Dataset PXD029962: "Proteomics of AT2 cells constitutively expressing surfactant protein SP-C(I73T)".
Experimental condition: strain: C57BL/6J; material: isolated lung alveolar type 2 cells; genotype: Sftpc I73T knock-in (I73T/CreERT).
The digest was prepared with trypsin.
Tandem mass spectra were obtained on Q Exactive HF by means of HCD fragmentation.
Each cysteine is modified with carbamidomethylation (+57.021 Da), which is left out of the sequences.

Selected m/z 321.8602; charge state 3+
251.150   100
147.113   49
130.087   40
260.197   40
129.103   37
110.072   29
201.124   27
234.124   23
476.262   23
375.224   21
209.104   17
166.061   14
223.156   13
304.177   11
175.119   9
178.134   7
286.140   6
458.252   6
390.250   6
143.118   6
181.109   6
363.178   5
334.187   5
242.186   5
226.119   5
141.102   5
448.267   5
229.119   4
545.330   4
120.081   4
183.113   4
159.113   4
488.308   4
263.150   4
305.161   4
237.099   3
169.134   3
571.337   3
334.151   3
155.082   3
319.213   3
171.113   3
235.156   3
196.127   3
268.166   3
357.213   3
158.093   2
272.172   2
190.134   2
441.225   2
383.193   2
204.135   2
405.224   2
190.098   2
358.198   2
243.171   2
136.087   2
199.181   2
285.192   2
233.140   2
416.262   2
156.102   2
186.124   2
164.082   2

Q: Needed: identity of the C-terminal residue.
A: Lysine (K)

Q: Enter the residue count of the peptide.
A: It contains 9 residues.

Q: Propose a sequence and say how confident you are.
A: LHAPGLDLK
Probability: 99%

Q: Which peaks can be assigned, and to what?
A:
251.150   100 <b_2>
147.113   49 <y_1>
130.087   40 <y_1-NH3>
260.197   40 <y_2>
129.103   37 <y_1-H2O>
110.072   29 <immonium H>
201.124   27 <internal LD-CO>
234.124   23 <n/a>
476.262   23 <b_5>
375.224   21 <y_3>
209.104   17 <internal HA>
166.061   14 <n/a>
223.156   13 <a_2>
304.177   11 <b_3-H2O>
175.119   9 <n/a>
178.134   7 <n/a>
286.140   6 <internal GLD>
458.252   6 <b_5-H2O>
390.250   6 <n/a>
143.118   6 <internal GL-CO>
181.109   6 <internal HA-CO>
363.178   5 <internal HAPG>
334.187   5 <n/a>
242.186   5 <y_2-H2O>
226.119   5 <internal APG>
141.102   5 <n/a>
448.267   5 <a_5>
229.119   4 <internal LD>
545.330   4 <y_5>
120.081   4 <n/a>
183.113   4 <n/a>
159.113   4 <n/a>
488.308   4 <y_4>
263.150   4 <n/a>
305.161   4 <n/a>
237.099   3 <n/a>
169.134   3 <n/a>
571.337   3 <b_6-H2O>
334.151   3 <n/a>
155.082   3 <internal PG>
319.213   3 <n/a>
171.113   3 <internal GL>
235.156   3 <n/a>
196.127   3 <n/a>
268.166   3 <internal PGL>
357.213   3 <y_7²⁺>
158.093   2 <n/a>
272.172   2 <n/a>
190.134   2 <n/a>
441.225   2 <n/a>
383.193   2 <internal PGLD>
204.135   2 <n/a>
405.224   2 <n/a>
190.098   2 <n/a>
358.198   2 <y_3-NH3>
243.171   2 <y_2-NH3>
136.087   2 <n/a>
199.181   2 <n/a>
285.192   2 <n/a>
233.140   2 <b_2-H2O>
416.262   2 <n/a>
156.102   2 <n/a>
186.124   2 <n/a>
164.082   2 <n/a>

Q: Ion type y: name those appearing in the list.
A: y1, y2, y3, y4, y5 and y7.

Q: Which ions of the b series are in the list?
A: b2 and b5.